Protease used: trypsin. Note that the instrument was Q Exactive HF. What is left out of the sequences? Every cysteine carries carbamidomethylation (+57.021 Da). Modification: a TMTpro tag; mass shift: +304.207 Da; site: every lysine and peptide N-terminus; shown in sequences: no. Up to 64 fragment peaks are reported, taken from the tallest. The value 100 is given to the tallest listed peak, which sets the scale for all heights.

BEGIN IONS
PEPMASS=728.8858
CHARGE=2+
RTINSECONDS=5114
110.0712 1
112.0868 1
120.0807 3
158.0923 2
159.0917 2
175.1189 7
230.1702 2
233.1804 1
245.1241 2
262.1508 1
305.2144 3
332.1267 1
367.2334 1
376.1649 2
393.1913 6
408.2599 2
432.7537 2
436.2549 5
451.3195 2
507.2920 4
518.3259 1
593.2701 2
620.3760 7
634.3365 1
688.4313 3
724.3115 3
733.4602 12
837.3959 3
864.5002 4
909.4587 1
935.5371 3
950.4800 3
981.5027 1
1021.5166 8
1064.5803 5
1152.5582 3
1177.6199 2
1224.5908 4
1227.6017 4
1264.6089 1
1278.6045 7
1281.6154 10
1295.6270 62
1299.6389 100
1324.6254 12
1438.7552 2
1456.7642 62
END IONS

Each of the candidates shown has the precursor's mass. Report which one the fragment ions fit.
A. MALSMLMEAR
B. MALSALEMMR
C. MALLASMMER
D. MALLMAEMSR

MALLMAEMSR (D). Matched fragment ions of the b and y series: 7 for A, 7 for B, 9 for C and 15 for D.

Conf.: 99%
Peak labels: 112.0868 is immonium R-NH3, 158.0923 is y1-NH3, 175.1189 is y1, 245.1241 is y2-NH3, 262.1508 is y2, 305.2144 is whole tag, 332.1267 is internal MAE, 376.1649 is y3-NH3, 393.1913 is y3, 408.2599 is a1, 436.2549 is b1, 507.2920 is b2, 593.2701 is y5, 620.3760 is b3, 724.3115 is y6, 733.4602 is b4, 837.3959 is y7, 864.5002 is b5, 935.5371 is b6, 950.4800 is y8, 1021.5166 is y9, 1064.5803 is b7, 1177.6199 is b8-H2O, 1456.7642 is p